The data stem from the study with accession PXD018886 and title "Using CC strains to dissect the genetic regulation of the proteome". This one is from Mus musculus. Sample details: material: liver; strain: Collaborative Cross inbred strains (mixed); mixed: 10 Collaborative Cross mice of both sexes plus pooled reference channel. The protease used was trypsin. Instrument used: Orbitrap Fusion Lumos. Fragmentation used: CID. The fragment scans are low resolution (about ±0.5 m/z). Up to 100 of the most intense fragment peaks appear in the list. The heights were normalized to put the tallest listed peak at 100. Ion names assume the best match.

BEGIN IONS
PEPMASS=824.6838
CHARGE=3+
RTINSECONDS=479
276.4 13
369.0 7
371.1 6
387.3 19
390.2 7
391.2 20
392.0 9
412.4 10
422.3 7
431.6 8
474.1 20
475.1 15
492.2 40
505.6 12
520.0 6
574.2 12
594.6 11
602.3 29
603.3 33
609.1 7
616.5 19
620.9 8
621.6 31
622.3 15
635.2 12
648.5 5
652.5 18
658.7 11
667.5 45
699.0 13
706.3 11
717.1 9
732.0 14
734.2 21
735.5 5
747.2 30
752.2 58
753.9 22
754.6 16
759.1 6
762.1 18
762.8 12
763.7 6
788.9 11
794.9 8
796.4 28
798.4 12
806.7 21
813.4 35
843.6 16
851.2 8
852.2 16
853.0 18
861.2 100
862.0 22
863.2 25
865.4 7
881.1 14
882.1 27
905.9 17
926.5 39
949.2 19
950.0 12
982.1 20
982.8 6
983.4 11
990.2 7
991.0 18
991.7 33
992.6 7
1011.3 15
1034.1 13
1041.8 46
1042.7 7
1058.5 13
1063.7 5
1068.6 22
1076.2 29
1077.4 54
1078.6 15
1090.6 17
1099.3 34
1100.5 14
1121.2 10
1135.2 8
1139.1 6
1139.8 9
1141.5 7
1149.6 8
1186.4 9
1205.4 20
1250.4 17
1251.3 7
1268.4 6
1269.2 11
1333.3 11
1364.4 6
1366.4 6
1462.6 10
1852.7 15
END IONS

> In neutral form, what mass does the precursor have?
Subtract 1.00728 from the m/z and multiply the result by 3: 2471.030 Da.

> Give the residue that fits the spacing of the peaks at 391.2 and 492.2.
A gap of 101.0 fits threonine (T), residue mass 101.0.

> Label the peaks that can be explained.
b5 or b12^2 = 861.2, y6 = 752.2, b15^2 = 1041.8, b9^2 = 667.5, y4 = 492.2, b13^2 = 926.5, b16^2 = 1099.3, b4 = 747.2, b7 = 1076.2, b11^2 = 796.4, y14^2 or y7-18 = 863.2, y12-18^2 = 753.9, y13^2 = 806.7, y6-18 = 734.2, y3 = 391.2, y4-18 = 474.1, b14^2 = 991.0, y7 = 881.1, b10^2 = 732.0, y11^2 = 699.0, y10^2 = 635.2, y12^2 = 762.8, y8^2 = 505.6, b9 = 1333.3, b10 = 1462.6, b8-18 = 1186.4, b17^2 = 1149.6, y10 = 1268.4

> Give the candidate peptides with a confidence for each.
{"[+229.1629]-QEEMNSQQEEEEMETDTR": "99%"}